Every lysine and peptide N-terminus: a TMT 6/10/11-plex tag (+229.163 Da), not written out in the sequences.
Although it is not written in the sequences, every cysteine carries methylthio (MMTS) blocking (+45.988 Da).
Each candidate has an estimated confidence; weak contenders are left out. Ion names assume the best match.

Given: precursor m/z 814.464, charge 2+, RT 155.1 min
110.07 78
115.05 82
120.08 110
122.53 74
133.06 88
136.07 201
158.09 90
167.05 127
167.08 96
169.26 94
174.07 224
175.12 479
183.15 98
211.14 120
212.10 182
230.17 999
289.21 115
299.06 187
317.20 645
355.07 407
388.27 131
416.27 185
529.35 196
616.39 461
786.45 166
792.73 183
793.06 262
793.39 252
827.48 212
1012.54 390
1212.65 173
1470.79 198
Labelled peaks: y1-NH3 = 158.09, y1 = 175.12, internal PL-CO = 183.15, internal PL = 211.14, internal PN = 212.10, whole tag = 230.17, a1 = 289.21, b1 = 317.20, a2 = 388.27, b2 = 416.27, b3 = 529.35, b4 = 616.39, b6 = 827.48, y9 = 1012.54, y11 = 1212.65
Candidates:
1. SVLSPNPLELSSR, probability 99%
Chemical formula: C68[13C]4H123N18[15N]O23
Calculated monoisotopic mass: 1626.9144 Da
Matched intensity: 61%
Cleavages seen: 6 of 12
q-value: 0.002
Protein: Biotinidase (Btd, Q5FVF9)
Location: 45-57
Species: Rattus norvegicus
Measured neutral mass: 1626.913 Da
Order taken from the database: P5-N6, P7-S12

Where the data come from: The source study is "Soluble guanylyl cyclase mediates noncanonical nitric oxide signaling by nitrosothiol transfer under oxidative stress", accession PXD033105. The study covers Mus musculus and Rattus norvegicus. Digestion: trypsin. Recorded on Q Exactive HF.